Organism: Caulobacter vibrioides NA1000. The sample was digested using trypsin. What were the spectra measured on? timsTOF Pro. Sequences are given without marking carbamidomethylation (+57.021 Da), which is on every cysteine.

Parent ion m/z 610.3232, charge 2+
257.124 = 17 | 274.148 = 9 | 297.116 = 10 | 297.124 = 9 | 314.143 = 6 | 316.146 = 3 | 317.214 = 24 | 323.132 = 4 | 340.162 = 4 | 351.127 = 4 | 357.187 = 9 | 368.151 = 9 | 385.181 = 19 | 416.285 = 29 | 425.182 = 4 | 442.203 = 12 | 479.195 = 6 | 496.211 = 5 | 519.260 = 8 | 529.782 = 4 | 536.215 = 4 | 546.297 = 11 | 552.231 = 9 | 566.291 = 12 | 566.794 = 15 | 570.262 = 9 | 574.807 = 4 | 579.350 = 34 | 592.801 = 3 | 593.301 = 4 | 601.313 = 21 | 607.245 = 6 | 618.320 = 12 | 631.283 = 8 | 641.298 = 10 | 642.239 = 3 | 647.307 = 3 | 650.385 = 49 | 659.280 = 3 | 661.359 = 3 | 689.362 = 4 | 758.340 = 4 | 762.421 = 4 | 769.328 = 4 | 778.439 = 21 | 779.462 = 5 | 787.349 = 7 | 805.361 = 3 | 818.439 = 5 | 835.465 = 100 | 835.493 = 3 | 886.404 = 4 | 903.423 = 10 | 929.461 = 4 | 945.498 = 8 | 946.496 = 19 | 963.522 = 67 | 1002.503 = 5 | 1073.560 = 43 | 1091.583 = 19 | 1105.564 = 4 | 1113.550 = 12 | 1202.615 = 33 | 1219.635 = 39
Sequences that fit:
1. AGQQGQAYVVAK 99%
Molecular formula: C53H86N16O17
Explained intensity: 69%
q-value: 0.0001
Source protein: Parvulin-like PPIase (CCNA_01971, A0A0H3C975)
Location: 567-578
Species: Caulobacter vibrioides
Measured neutral mass: 1218.632 Da
Ion assignments: {"257.124": "b3", "314.143": "internal-GQQ", "317.214": "y3", "357.187": "a4", "368.151": "b4-NH3", "385.181": "b4", "416.285": "y4", "425.182": "b5-NH3", "442.203": "b5", "546.297": "y10^2", "566.291": "y11-NH3^2", "566.794": "y11-NH3^2 13C", "570.262": "b6", "574.807": "y11^2", "579.350": "y5", "601.313": "precursor-H2O^2", "641.298": "b7", "650.385": "y6", "778.439": "y7", "818.439": "y8-NH3", "835.465": "y8", "886.404": "b9-NH3", "903.423": "b9", "946.496": "y9-NH3", "963.522": "y9", "1002.503": "b10", "1091.583": "y10", "1219.635": "precursor"}